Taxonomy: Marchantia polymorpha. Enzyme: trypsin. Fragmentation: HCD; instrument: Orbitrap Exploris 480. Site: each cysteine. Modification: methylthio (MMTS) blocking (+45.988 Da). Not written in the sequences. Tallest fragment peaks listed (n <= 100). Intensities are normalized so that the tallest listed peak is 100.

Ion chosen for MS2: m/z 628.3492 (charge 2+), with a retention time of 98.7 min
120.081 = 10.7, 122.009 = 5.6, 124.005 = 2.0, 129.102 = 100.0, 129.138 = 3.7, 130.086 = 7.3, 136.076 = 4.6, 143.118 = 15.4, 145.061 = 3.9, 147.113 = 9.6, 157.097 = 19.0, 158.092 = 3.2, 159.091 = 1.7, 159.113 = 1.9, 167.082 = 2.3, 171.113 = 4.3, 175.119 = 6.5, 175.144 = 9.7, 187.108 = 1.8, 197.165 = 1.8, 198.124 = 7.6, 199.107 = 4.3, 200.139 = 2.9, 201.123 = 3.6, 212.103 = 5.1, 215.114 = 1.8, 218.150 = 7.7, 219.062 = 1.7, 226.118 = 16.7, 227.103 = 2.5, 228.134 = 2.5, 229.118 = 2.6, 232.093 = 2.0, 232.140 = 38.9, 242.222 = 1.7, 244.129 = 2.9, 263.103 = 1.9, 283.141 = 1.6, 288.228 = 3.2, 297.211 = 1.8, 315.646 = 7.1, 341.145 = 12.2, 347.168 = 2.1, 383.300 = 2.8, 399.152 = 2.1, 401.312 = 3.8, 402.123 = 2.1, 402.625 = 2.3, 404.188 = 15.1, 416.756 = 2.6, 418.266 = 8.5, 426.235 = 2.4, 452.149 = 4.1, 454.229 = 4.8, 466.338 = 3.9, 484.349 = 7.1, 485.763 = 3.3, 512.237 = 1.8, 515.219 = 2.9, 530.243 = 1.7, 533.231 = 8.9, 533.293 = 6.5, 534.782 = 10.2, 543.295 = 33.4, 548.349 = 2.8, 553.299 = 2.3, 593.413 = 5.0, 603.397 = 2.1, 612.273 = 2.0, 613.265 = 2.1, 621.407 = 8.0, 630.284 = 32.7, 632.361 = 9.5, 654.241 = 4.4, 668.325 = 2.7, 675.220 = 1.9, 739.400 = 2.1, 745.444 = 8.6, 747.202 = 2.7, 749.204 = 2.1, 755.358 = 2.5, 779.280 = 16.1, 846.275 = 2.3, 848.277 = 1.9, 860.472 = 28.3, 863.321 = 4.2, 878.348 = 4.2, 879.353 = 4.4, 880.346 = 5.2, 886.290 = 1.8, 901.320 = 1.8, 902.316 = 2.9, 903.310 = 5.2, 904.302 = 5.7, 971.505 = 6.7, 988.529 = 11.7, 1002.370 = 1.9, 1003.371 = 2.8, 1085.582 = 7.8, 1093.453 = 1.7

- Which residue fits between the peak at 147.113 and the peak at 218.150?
  The residue matching the gap of 71.037 is alanine (A), residue mass 71.037.

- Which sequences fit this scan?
  - GLPQDIVDSLAK, probability 99%

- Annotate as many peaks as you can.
  147.113 (y1 +K), 218.150 (y2 +A), 418.266 (y4 +SL), 533.293 (y5 +D), 632.361 (y6 +V), 745.444 (y7 +I), 860.472 (y8 +D), 988.529 (y9 +Q), 1085.582 (y10 +P), 543.295 (y10(2+)), 171.113 (b2 +GL), 129.102 (y1-H2O), 130.086 (y1-NH3), 200.139 (y2-H2O), 201.123 (y2-NH3), 971.505 (y9-NH3), 485.763 (y9-H2O(2+)), 534.782 (y10-NH3(2+)), 143.118 (a2), 341.145 (int PQD), 454.229 (int LPQD), 553.299 (int PQDIV), 668.325 (int PQDIVD)

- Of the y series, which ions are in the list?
  y1, y2, y4, y5, y6, y7, y8, y9 and y10.

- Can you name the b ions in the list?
  b2.

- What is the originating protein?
  RNA helicase (AXG93_1615s1420, A0A176VUK2), residues 248 to 259 (not unique: other genes encoding it, 1).